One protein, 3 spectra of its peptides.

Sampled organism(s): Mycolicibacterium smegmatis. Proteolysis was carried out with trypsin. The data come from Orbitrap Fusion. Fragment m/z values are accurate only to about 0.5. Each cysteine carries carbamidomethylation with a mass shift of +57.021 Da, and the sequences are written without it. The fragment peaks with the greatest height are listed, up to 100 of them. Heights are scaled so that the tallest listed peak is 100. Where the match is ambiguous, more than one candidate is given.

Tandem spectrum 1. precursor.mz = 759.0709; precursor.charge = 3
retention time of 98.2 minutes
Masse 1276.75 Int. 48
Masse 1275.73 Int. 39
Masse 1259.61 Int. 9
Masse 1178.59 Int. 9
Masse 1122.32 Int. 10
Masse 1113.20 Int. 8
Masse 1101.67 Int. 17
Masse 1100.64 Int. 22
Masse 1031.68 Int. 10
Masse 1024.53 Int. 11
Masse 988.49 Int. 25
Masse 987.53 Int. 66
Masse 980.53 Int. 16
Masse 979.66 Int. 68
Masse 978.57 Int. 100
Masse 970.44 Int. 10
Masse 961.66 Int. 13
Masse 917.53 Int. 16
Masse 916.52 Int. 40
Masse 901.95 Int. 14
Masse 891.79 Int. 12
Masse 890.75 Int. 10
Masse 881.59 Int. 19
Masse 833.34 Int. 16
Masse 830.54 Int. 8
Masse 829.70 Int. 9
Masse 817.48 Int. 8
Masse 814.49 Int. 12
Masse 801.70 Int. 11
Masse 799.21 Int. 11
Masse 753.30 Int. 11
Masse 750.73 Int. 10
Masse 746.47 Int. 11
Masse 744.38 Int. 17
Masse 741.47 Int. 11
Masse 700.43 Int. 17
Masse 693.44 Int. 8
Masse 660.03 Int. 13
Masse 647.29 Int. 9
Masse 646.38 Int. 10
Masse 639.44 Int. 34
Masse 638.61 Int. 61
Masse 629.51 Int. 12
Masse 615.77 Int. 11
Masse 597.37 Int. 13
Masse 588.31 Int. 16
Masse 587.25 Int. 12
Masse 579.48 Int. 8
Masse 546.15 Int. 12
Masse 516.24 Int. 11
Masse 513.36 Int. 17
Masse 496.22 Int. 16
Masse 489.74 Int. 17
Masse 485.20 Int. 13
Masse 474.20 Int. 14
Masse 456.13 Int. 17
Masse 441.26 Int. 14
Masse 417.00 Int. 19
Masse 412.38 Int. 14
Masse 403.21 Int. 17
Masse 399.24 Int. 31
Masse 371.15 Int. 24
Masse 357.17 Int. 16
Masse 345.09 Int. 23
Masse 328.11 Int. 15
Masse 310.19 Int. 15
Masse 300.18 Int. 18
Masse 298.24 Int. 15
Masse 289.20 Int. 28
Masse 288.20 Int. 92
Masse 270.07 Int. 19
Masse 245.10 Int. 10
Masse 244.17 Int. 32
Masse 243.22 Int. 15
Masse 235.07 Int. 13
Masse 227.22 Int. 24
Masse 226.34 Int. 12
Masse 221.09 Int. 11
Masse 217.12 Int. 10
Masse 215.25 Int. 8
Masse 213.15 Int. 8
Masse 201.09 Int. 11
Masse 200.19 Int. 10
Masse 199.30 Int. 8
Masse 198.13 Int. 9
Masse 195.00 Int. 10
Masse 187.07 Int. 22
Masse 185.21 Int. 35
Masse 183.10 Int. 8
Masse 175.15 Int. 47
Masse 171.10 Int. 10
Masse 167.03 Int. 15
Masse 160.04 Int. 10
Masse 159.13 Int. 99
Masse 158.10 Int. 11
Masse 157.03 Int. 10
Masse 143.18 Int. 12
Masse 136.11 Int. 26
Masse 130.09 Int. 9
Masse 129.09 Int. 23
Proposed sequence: SVTWGIEGGLPSIPHGVWLNR (very high)
Matched peaks:
175.15 y1
289.20 y2
588.31 y4
744.38 y6
881.59 y7
978.57 y8
1178.59 y10
1275.73 y11
638.61 y11^2
187.07 b2
288.20 b3
474.20 b4
158.10 y1-17
753.30 precursor-18^3
159.13 immonium W
979.66 y8 iso1

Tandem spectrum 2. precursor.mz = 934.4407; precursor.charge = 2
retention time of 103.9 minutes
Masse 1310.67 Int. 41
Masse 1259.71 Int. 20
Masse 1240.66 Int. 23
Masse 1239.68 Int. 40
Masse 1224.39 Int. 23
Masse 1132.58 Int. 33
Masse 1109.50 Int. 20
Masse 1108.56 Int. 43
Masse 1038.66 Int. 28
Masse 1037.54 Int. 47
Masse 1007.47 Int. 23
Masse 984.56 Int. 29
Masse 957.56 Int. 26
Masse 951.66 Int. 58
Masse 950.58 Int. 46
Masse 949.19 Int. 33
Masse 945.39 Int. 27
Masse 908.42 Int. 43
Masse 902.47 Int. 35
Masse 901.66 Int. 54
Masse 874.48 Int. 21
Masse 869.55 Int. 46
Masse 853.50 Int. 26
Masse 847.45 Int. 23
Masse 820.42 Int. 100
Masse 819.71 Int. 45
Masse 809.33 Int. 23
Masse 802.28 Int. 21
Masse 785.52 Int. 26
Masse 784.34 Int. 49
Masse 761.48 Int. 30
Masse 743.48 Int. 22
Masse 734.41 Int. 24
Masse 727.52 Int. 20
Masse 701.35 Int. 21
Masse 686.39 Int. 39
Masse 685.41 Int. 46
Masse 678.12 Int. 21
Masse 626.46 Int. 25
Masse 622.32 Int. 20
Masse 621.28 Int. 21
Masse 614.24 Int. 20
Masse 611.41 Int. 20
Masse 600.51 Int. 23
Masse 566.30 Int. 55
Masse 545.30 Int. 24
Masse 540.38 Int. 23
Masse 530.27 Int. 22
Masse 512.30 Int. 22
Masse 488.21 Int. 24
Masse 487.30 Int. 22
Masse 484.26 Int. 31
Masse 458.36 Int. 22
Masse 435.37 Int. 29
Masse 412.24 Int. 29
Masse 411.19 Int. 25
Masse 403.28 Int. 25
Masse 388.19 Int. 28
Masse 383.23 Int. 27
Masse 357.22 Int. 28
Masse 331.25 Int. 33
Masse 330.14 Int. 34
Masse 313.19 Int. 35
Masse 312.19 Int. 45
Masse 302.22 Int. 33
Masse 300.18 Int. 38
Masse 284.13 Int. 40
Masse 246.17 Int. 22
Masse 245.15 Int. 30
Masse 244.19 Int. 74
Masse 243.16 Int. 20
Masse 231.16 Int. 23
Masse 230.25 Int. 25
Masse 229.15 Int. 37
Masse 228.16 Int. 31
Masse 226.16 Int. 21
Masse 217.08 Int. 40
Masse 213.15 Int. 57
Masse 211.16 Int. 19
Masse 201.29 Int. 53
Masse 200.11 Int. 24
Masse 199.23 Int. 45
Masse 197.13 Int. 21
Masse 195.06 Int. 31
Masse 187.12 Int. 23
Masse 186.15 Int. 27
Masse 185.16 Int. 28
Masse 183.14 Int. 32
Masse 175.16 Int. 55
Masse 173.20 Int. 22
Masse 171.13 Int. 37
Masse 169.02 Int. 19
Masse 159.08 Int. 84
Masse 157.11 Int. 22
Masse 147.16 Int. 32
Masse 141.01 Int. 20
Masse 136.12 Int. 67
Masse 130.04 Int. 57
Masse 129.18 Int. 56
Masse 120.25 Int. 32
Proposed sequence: ETVVEAMAEVQDYVER (very high)
Matched peaks:
175.16 y1
403.28 y3
566.30 y4
809.33 y6
908.42 y7
1037.54 y8
1108.56 y9
1239.68 y10
1310.67 y11
819.71 y14^2
231.16 b2
330.14 b3
157.11 y1-18
213.15 b2-18
312.19 b3-18
411.19 b4-18
540.38 b5-18
302.22 a3
530.27 a5
611.41 b6-18 or y10-18^2
136.12 immonium Y
1038.66 y8 iso1
1109.50 y9 iso1
1240.66 y10 iso1

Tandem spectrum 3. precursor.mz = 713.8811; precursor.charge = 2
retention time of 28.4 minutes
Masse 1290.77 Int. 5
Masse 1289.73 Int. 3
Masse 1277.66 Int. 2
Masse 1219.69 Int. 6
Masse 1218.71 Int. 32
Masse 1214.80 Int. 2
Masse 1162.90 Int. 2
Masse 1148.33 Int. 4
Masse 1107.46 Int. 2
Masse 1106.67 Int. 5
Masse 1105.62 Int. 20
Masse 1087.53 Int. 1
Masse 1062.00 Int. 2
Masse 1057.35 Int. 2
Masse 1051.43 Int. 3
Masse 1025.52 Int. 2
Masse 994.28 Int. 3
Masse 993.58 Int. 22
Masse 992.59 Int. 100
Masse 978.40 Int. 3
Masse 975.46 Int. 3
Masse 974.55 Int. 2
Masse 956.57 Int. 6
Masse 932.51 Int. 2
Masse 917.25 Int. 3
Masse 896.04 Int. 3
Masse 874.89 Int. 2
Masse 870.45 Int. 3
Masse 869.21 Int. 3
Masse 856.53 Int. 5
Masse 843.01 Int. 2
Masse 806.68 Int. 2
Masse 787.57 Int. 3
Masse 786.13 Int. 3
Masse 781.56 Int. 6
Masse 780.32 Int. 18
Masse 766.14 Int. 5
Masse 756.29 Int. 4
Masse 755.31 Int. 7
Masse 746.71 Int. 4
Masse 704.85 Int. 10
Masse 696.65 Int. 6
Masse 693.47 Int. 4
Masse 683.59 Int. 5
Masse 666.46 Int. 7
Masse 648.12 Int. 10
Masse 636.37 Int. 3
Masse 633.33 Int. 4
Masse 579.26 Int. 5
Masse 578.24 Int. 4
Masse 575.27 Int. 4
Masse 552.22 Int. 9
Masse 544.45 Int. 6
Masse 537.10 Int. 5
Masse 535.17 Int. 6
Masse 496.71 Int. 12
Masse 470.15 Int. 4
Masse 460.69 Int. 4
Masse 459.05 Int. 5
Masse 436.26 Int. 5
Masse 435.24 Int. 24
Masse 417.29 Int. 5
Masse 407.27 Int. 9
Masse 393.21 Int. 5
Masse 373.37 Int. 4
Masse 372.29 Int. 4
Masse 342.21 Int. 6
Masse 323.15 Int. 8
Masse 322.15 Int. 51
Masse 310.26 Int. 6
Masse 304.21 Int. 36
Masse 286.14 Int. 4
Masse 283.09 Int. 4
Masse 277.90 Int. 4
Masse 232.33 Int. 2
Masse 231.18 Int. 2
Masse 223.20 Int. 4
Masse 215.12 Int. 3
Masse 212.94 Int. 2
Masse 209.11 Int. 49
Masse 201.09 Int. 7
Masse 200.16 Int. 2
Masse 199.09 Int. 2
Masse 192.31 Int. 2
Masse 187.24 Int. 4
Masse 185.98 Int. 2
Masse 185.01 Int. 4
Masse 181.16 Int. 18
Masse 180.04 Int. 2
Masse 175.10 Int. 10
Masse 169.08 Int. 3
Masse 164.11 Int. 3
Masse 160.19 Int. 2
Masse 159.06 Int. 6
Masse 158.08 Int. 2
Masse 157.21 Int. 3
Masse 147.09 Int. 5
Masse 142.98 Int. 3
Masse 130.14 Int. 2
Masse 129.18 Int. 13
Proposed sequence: HAIIPDSGGPGLHR (very high)
Matched peaks:
175.10 y1
579.26 y5
636.37 y6
693.47 y7
780.32 y8
992.59 y10
496.71 y10^2
1105.62 y11
1218.71 y12
1289.73 y13
209.11 b2
322.15 b3
435.24 b4
975.46 y10-17
304.21 b3-18
417.29 b4-18
181.16 a2
407.27 a4 or y3-18
704.85 precursor-18^2
436.26 b4 iso1
993.58 y10 iso1
1106.67 y11 iso1
1219.69 y12 iso1

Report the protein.
N-methylhydantoinase (MSMEI_3878, I7GB01).

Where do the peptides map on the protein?
ETVVEAMAEVQDYVER (214-229), HAIIPDSGGPGLHR (440-453), SVTWGIEGGLPSIPHGVWLNR (481-501).

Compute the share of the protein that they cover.
Coverage by residue: 51 of 656 (8%).